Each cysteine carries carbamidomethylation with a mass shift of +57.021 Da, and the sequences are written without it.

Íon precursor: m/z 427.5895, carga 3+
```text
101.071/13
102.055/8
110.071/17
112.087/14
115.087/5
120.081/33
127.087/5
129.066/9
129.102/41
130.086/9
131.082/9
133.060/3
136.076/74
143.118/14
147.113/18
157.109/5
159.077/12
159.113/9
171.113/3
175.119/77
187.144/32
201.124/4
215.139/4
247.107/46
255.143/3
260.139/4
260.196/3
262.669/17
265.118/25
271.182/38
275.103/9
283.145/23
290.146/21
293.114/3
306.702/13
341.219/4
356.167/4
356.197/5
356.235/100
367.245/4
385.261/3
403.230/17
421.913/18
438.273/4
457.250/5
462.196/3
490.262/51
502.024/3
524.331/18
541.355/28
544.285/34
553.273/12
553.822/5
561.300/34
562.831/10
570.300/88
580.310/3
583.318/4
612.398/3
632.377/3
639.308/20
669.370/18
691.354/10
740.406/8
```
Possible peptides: {"RQAVDVAPLRR": 0.99}
Modifications: none | Formula: C54H97N21O15 | Monoisotopic mass: 1279.7473 Da | Matched intensity: 43% | Bonds covered: 5 of 10 | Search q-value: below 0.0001 | Species: Caenorhabditis elegans | Neutral mass: 1279.747 Da | Stretches of unproven order: Q2-D5, P8-R10
Fragment annotation:
```text
101.071/13 "imm Q"
102.055/8 "unassigned"
110.071/17 "unassigned"
112.087/14 "imm R-NH3"
115.087/5 "unassigned"
120.081/33 "unassigned"
127.087/5 "unassigned"
129.066/9 "unassigned"
129.102/41 "unassigned"
130.086/9 "unassigned"
131.082/9 "unassigned"
133.060/3 "unassigned"
136.076/74 "unassigned"
143.118/14 "unassigned"
147.113/18 "unassigned"
157.109/5 "y1-H2O+"
159.077/12 "unassigned"
159.113/9 "unassigned"
171.113/3 "unassigned"
175.119/77 "y1+"
187.144/32 "unassigned"
201.124/4 "unassigned"
215.139/4 "unassigned"
247.107/46 "unassigned"
255.143/3 "unassigned"
260.139/4 "unassigned"
260.196/3 "unassigned"
262.669/17 "y4-NH3++"
265.118/25 "unassigned"
271.182/38 "y4++"
275.103/9 "unassigned"
283.145/23 "unassigned"
290.146/21 "unassigned"
293.114/3 "unassigned"
306.702/13 "y5++"
341.219/4 "unassigned"
356.167/4 "unassigned"
356.197/5 "unassigned"
356.235/100 "y6++"
367.245/4 "PLR internal"
385.261/3 "unassigned"
403.230/17 "unassigned"
421.913/18 "prec-NH3+++"
438.273/4 "unassigned"
457.250/5 "unassigned"
462.196/3 "unassigned"
490.262/51 "unassigned"
502.024/3 "unassigned"
524.331/18 "y4-NH3+"
541.355/28 "y4+"
544.285/34 "unassigned"
553.273/12 "b5-NH3+"
553.822/5 "b10++"
561.300/34 "unassigned"
562.831/10 "y10++"
570.300/88 "b5+"
580.310/3 "unassigned"
583.318/4 "unassigned"
612.398/3 "y5+"
632.377/3 "unassigned"
639.308/20 "unassigned"
669.370/18 "b6+"
691.354/10 "unassigned"
740.406/8 "b7+"
```

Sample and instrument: The sample was prepared from Caenorhabditis elegans. Sample details: material: whole animals, neuronal proteins labelled by TurboID; genotype: pan-neuronal pkc-1(A160E) gain of function; pan-neuronal TurboID; time: young adult; extract: streptavidin-enriched proteins, total peptides. Protease: trypsin. MS2 spectra: HCD, acquired on Q Exactive HF.